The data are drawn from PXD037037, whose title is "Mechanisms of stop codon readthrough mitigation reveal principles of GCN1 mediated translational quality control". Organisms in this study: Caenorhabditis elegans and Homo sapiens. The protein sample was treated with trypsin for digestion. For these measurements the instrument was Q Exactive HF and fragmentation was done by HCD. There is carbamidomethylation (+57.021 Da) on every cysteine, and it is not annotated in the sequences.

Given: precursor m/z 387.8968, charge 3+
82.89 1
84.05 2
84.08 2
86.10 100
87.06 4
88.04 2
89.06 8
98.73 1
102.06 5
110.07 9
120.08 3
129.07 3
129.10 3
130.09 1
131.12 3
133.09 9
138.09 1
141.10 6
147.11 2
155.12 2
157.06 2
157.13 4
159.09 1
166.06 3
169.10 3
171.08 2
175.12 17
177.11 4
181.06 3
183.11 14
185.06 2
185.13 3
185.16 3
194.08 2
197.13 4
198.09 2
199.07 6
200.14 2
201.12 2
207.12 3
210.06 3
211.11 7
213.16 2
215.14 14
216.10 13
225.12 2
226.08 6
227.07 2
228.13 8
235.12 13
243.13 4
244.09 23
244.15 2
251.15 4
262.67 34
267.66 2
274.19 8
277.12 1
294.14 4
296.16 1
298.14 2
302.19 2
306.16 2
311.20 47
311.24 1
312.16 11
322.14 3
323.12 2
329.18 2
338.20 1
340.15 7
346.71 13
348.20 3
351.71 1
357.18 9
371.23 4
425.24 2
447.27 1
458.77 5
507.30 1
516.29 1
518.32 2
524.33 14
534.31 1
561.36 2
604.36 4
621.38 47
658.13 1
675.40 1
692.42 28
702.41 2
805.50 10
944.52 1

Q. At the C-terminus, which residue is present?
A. Arginine (R)

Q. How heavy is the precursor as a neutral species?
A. The expression (m/z − 1.00728) × 3 evaluates to 1160.669 Da.

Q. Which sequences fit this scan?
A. LNEIAPHLVR
Reliability: almost certain, 99%

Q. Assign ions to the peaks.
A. imm(E-H2O) (84.05) | imm(L/I) (86.10) | imm(N) (87.06) | imm(E) (102.06) | imm(H) (110.07) | int. AP-CO (141.10) | int. IA-CO (157.13) | int. AP (169.10) | y1 (175.12) | int. IA (185.13) | int. LV-CO (185.16) | a2 (200.14) | int. PH-CO (207.12) | b2-NH3 (211.11) | int. LV (213.16) | int. EI-CO (215.14) | int. NE-CO (216.10) | int. EI-H2O (225.12) | int. NE-H2O (226.08) | b2 (228.13) | int. PH (235.12) | int. EI (243.13) | int. NE (244.09) | int. HL (251.15) | y4^2 (262.67) | y2 (274.19) | int. APH (306.16) | y5^2 (311.20) | a3 (329.18) | y6-NH3^2 (338.20) | b3-NH3 (340.15) | y6^2 (346.71) | int. PHL (348.20) | b3 (357.18) | y8-H2O^2 (458.77) | y4-NH3 (507.30) | y9-NH3^2 (516.29) | y4 (524.33) | y5-NH3 (604.36) | y5 (621.38) | y6-NH3 (675.40) | y6 (692.42) | y7 (805.50)

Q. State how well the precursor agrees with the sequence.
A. Compared with the calculated m/z (387.8961), the error amounts to +1.7 ppm.

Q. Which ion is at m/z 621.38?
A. The ion at m/z 621.38 is y5, corresponding to the last 5 residues (PHLVR), charge 1+.

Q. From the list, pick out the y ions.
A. y1, y2, y4, y5, y6 and y7.